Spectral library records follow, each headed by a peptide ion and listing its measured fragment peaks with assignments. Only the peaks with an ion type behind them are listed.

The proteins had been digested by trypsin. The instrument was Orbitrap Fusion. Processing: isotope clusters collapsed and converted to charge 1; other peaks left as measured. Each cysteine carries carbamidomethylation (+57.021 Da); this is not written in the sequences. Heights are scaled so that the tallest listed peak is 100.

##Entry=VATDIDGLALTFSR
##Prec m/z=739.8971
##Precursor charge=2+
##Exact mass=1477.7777
m/e	Relative	ion
120.0812	85	Imm-F
143.1183	63	a2
171.1131	73	b2
175.1190	20	y1
217.0813	23	internal TD
245.1289	21	y2-NH3
249.1232	16	internal TF
387.1903	26	b4
409.2183	18	y3
510.2677	22	y4
623.3573	22	y5
694.3825	41	y6
864.4900	70	y8
979.5198	100	y9
Probability correct: 0.99

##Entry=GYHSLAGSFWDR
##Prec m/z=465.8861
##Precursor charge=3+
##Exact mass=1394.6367
m/e	Relative	ion
110.0716	26	Imm-H
120.0810	100	Imm-F
136.0757	9	Imm-Y
159.0913	27	Imm-W
175.1188	67	y1
207.1129	7	internal SF-CO
225.0967	7	internal HS
235.1093	4	internal SF
273.1219	6	y2-NH3
290.1446	23	y2
358.1525	10	b3
427.1745	5	b4-H2O
445.1831	8	b4
476.2251	64	y3
540.2521	5	b5-H2O
558.2743	4	b5
623.2895	21	y4
710.3281	4	y5
755.3429	7	b8-H2O
767.3430	9	y6
Probability correct: 0.99

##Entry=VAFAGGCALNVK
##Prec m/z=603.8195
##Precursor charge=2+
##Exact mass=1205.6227
m/e	Relative	ion
101.0712	3	internal AG-CO
120.0810	100	Imm-F
129.0650	3	internal AG
129.1021	12	y1-H2O
130.0865	3	y1-NH3
143.1178	20	a2
147.1125	10	y1
171.1126	25	b2
191.1176	27	internal AF-CO
214.1191	2	internal NV
219.1129	17	internal AF
246.1804	2	y2
290.1488	3	internal AFA
318.1813	14	b3
343.1974	2	y3-NH3
360.2244	8	y3
473.3066	5	y4
544.3469	3	y5
761.3921	15	y7
818.4179	53	y8
889.4576	22	y9
1036.5209	6	y10
Probability correct: 0.99